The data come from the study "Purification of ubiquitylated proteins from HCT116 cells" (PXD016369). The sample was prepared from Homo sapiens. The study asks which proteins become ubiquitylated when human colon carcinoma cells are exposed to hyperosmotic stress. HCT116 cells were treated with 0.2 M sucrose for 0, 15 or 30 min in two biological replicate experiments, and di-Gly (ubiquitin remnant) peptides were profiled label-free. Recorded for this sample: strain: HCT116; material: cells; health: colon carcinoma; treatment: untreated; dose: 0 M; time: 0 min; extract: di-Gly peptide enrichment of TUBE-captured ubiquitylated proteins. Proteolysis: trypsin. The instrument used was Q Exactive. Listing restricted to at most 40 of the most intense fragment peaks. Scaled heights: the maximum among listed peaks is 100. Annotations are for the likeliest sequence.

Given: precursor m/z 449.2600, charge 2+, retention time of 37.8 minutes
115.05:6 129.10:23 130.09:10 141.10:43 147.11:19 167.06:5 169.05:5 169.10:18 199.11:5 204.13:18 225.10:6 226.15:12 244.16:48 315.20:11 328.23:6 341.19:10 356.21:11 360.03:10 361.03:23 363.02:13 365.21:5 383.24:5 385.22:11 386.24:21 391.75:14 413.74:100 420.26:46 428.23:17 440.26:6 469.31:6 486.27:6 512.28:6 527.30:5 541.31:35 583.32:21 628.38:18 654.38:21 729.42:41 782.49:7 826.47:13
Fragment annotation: 147.11 (y1 +K) | 244.16 (y2 +P) | 315.20 (y3 +A) | 386.24 (y4 +A) | 628.38 (y5 +K(gg)) | 729.42 (y6 +T) | 365.21 (y6^2+) | 826.47 (y7 +P) | 413.74 (y7^2+) | 169.10 (b2 +AP) | 512.28 (b4 +TK(gg)) | 583.32 (b5 +A) | 129.10 (y1-18) | 130.09 (y1-17) | 226.15 (y2-18) | 356.21 (y6-18^2+) | 141.10 (a2) | 440.26 (precursor-18^2+) | 199.11 (internal-PT) | 486.27 (internal-TK(gg)AA)
Peptide call: APTK(gg)AAPK, probability 99%
Modifications: a diglycine remnant of ubiquitin on K4
Monoisotopic mass: 896.5080 Da
Precursor error: -2.8 ppm
Explained intensity: 62%
Cleavages seen: 7 of 7
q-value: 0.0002
Organism: Homo sapiens